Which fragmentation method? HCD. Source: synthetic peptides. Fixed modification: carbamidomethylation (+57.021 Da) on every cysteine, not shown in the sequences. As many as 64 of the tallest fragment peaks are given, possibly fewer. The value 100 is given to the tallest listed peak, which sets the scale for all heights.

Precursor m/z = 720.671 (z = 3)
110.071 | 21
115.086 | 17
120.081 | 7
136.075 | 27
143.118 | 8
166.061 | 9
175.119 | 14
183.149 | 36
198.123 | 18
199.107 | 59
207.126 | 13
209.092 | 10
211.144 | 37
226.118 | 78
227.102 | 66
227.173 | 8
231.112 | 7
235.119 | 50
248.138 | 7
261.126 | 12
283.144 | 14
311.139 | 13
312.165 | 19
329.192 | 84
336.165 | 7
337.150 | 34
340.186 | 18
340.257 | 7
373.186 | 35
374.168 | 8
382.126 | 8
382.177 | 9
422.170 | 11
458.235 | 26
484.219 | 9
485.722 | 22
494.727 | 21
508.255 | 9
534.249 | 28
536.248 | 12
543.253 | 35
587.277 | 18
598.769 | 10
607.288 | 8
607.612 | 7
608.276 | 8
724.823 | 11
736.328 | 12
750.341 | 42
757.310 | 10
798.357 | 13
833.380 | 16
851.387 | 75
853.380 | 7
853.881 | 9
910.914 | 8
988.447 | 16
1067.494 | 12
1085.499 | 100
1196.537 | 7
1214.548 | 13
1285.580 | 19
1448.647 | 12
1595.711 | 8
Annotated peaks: 175.119 -> y1 +R; 329.192 -> y3 +PG; 458.235 -> y4 +E; 587.277 -> y5 +E; 750.341 -> y6 +Y; 851.387 -> y7 +T; 988.447 -> y8 +H; 494.727 -> y8 2+; 1085.499 -> y9 +P; 543.253 -> y9 2+; 1214.548 -> y10 +E; 1285.580 -> y11 +A; 1448.647 -> y12 +Y; 724.823 -> y12 2+; 1595.711 -> y13 +F; 798.357 -> y13 2+; 910.914 -> y15 2+ +PQ; 607.612 -> y15 3+; 211.144 -> b2 +LP; 340.186 -> b3 +E; 312.165 -> y3-NH3; 833.380 -> y7-H2O; 485.722 -> y8-H2O 2+; 1067.494 -> y9-H2O; 534.249 -> y9-H2O 2+; 1196.537 -> y10-H2O; 598.769 -> y10-H2O 2+; 853.380 -> y14-H2O 2+; 853.881 -> y14-NH3 2+; 183.149 -> a2; 198.123 -> internal PQ-CO; 199.107 -> internal PE-CO; 209.092 -> internal PE-H2O; 226.118 -> internal PQ; 227.102 -> internal PE; 235.119 -> internal PH; 283.144 -> internal FY-CO; 311.139 -> internal FY; 336.165 -> internal PHT; 373.186 -> internal PQF; 382.177 -> internal FYA; 536.248 -> internal PQFY; 607.288 -> internal PQFYA; 736.328 -> internal PQFYAE; 757.310 -> internal PHTYEE; 110.071 -> H immonium; 120.081 -> F immonium; 136.075 -> Y immonium
Possible identities:
1. LPEPQFYAEPHTYEEPGR [confident, 99%]
Modified residues: none | Chemical formula: C99H138N24O31 | Matched intensity: 87%